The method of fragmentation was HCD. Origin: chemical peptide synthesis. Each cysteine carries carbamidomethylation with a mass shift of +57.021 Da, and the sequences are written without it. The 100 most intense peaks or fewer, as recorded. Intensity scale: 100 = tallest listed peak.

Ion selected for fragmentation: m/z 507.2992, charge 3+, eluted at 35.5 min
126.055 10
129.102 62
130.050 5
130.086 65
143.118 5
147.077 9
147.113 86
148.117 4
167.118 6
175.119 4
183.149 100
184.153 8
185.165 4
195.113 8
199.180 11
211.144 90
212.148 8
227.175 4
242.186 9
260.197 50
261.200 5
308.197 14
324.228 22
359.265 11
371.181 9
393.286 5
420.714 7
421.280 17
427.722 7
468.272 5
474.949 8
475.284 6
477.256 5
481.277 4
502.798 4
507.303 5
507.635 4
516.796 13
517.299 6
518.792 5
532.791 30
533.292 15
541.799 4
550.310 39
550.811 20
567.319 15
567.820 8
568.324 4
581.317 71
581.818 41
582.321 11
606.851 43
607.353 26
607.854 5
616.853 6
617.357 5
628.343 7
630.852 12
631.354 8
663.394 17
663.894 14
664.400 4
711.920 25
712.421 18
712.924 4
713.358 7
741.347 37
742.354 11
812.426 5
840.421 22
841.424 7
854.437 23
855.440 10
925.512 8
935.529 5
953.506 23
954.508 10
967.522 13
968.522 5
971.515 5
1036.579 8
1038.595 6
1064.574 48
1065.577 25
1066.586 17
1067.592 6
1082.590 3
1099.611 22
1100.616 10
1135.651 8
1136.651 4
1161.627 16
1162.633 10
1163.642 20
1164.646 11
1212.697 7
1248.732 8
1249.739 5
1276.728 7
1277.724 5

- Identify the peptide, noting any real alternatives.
  PPILPSREAAEVLK (0.99)

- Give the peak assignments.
  183.149 → internal-PI-CO
211.144 → internal-PI
147.113 → y1
581.317 → b11 2+
130.086 → y1-NH3
129.102 → y1-H2O
260.197 → y2
606.851 → y11 2+
581.818 → b11 2+ isotope
550.310 → y10 2+
607.353 → y11 2+ isotope
711.920 → y13 2+
324.228 → internal-PIL
1099.611 → y10
550.811 → y10 2+ isotope
712.421 → y13 2+ isotope
421.280 → b4
663.394 → y12 2+
1161.627 → b11
663.894 → y12 2+ isotope
308.197 → b3
516.796 → b10 2+
630.852 → b12 2+
359.265 → y3
582.321 → b11 2+ 2nd isotope
199.180 → internal-IL-CO
1100.616 → y10 isotope
1162.633 → b11 isotope
242.186 → y2-H2O
184.153 → internal-PI-CO isotope
474.949 → y13 3+
631.354 → b12 2+ isotope
212.148 → internal-PI isotope
195.113 → b2
1212.697 → y11
167.118 → a2
475.284 → y13 3+ isotope
517.299 → b10 2+ isotope
393.286 → a4
607.854 → y11 2+ 2nd isotope
261.200 → y2 isotope
507.303 → parent 3+
507.635 → parent 3+ isotope
664.400 → y12 2+ 2nd isotope
481.277 → b9 2+
712.924 → y13 2+ 2nd isotope
227.175 → internal-IL
541.799 → y10-NH3 2+
148.117 → y1 isotope
1082.590 → y10-NH3